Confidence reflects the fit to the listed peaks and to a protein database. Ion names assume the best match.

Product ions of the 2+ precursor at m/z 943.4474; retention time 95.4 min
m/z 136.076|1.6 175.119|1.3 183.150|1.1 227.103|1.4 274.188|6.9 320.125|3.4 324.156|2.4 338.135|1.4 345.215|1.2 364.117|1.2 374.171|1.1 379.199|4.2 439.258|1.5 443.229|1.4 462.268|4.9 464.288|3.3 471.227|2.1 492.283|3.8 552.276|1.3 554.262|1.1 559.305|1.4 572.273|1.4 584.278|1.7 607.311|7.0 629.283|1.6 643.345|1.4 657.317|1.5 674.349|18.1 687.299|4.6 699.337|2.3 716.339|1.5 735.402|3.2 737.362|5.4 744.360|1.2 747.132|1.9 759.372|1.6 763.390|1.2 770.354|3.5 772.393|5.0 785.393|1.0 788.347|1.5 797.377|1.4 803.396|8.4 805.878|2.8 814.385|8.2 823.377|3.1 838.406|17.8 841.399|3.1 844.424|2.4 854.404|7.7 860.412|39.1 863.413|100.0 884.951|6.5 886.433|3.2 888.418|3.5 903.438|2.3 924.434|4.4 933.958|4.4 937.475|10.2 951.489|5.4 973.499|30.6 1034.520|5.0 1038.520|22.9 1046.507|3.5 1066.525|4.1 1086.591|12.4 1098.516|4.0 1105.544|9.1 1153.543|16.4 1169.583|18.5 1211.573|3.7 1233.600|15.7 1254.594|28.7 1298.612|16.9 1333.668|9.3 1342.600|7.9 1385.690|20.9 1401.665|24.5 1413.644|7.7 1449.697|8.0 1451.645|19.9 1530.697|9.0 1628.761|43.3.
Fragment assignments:
  136.076 immonium Y
  175.119 y1
  274.188 y2
  320.125 b3-18
  338.135 b3
  364.117 internal SEM[Oxidation]
  462.268 y4
  657.317 y6-17
  674.349 y6
  716.339 y13-18(2+)
  803.396 y7
  860.412 y8
  973.499 y9
  1086.591 y10
  1385.690 y13-64
  1449.697 y13
Proposed sequence: SSYVSEM[Oxidation]ILGEPDSTVR
Match probability: 99%
Mods: oxidation on M7
Chemical formula: C79H128N20O31S
Precursor mass error: +1.5 ppm
Bond coverage: 10 of 16
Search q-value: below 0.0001
Measured neutral mass: 1884.880 Da
Residues whose order the peaks leave open: S1-Y3, S5-M7, P12-D13, S14-T15
Further peaks fit a co-eluting peptide: SAPPEFTDTVTGQYDVR [z=2] - y4 552.276, y6 737.362, y7 838.406, y8 937.475, y9 1038.520, y11 1254.594, y12 1401.665

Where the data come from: Organisms in this study: Homo sapiens and Toxoplasma gondii RH. Conditions of this sample: strain: RH AP2XII-1 mAID / AP2XI-2 mAID; material: infected human foreskin fibroblast cells; genotype: AP2XII-1 and AP2XI-2 conditional double knockdown (auxin-inducible degron); treatment: indole-3-acetic acid (AP2 depletion); time: 48 h; medium: DMEM with 10% fetal bovine serum. The proteins had been digested by trypsin. Acquisition instrument: Q Exactive HF.